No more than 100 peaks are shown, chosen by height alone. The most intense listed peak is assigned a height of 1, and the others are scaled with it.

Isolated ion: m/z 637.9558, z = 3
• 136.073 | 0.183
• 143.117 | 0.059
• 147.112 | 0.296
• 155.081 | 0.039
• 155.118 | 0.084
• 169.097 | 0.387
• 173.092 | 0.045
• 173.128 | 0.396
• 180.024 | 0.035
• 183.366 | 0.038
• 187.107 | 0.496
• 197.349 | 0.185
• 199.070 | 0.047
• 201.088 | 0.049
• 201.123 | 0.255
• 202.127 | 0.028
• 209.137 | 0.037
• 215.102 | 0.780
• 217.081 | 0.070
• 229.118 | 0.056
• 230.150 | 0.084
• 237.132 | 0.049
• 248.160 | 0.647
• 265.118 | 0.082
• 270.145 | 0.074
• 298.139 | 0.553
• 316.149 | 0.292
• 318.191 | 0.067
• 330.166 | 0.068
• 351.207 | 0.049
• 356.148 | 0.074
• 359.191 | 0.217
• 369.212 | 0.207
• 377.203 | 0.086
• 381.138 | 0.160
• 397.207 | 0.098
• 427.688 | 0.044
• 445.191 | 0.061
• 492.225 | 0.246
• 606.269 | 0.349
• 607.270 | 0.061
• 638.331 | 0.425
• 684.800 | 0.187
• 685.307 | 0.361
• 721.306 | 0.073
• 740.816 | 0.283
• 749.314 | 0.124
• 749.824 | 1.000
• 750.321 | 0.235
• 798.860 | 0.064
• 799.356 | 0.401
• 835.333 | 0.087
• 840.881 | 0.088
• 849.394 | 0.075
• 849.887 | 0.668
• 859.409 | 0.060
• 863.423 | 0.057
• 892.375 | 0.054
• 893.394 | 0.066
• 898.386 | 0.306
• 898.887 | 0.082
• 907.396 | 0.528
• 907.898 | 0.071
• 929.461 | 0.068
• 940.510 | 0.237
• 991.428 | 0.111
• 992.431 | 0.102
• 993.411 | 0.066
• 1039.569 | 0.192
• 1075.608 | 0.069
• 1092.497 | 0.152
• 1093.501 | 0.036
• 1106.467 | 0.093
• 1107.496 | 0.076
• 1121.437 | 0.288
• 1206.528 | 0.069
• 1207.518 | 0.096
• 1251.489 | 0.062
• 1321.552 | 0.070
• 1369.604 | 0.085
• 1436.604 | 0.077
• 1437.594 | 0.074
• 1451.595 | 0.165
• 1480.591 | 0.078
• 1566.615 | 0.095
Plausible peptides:
  VDTVEYVDRNN(+0.98)NDETK (0.70)
  VDTVEYVDRN(+0.98)NNDETK (0.25)
Protein match: FAD dependent oxidoreductase domain-containing protein (SMACR_06593, A0A8S8ZTL9); Precursor neutral mass: 1910.846 Da
Fragment ions for the first candidate: 136.073 [Y immonium] | 147.112 [y_1] | 173.128 [internal TV-CO] | 187.107 [a_2] | 199.070 [internal DT-H2O] | 201.123 [internal TV] | 202.127 [internal TV isotope] | 215.102 [b_2] | 217.081 [internal DT] | 229.118 [internal VE] | 230.150 [y_2-H2O] | 248.160 [y_2] | 298.139 [b_3-H2O] | 316.149 [b_3] | 330.166 [internal TVE] | 359.191 [y_3-H2O] | 377.203 [y_3] | 397.207 [b_4-H2O] | 445.191 [internal DTVE] | 492.225 [y_4] | 606.269 [y_5] | 607.270 [y_5 isotope] | 684.800 [y_11++] | 721.306 [y_6] | 740.816 [y_12-NH3++] | 749.314 [y_12++] | 798.860 [y_13++] | 835.333 [y_7] | 840.881 [y_14-NH3++] | 849.394 [y_14++] | 898.386 [y_15-NH3++] | 898.887 [y_15-NH3++ isotope] | 991.428 [y_8] | 992.431 [y_8 isotope] | 1106.467 [y_9] | 1480.591 [y_12-NH3]

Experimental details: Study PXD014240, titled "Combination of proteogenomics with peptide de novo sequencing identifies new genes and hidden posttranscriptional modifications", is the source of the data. Source organism: Sordaria macrospora. The sample: strain: R19027 (wild type); genotype: wild type; genome: PRJNA391581; material: mycelium; time: 7 days; medium: BMM liquid medium; method: trypsin digestion, pH 8. The proteins underwent trypsin digestion.